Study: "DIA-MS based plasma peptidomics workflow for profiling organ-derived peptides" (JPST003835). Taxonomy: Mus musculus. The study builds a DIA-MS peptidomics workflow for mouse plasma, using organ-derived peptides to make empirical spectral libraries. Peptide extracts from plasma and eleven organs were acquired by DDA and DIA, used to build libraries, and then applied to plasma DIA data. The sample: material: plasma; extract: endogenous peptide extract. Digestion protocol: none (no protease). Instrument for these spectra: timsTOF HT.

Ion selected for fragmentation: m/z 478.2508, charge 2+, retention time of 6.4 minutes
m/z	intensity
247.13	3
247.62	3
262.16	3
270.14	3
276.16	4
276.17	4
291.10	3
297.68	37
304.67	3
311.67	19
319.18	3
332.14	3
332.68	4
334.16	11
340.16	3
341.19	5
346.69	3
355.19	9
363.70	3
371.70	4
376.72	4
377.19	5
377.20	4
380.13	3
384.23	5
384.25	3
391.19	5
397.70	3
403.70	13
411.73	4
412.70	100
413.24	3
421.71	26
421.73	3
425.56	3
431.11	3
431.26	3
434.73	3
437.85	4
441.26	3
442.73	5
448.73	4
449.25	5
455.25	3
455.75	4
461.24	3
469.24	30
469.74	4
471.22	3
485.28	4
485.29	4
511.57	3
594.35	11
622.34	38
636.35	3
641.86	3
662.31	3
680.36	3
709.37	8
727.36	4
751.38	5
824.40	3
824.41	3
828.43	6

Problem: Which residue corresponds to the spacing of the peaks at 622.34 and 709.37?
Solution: Gap of 87.03 observed, consistent with residue mass 87.03 for serine (S).

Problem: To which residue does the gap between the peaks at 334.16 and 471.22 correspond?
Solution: Observed 137.06, residue mass 137.06, matched to histidine (H).

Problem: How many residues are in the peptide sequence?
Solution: 9 residues.

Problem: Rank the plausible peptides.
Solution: {"AGVRTHSDL": "almost certain, 99%"}

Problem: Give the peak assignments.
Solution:
| m/z | ion |
|---|---|
| 247.13 | y2 +DL |
| 334.16 | y3 +S |
| 471.22 | y4 +H |
| 442.73 | y8^2 |
| 384.23 | b4 |
| 485.28 | b5 +T |
| 622.34 | b6 +H |
| 311.67 | b6^2 |
| 709.37 | b7 +S |
| 355.19 | b7^2 |
| 824.40 | b8 +D |
| 412.70 | b8^2 |
| 403.70 | b8-H2O^2 |
| 469.24 | parent-H2O^2 |
| 469.74 | parent-NH3^2 |

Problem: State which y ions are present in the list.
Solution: y2, y3, y4 and y8.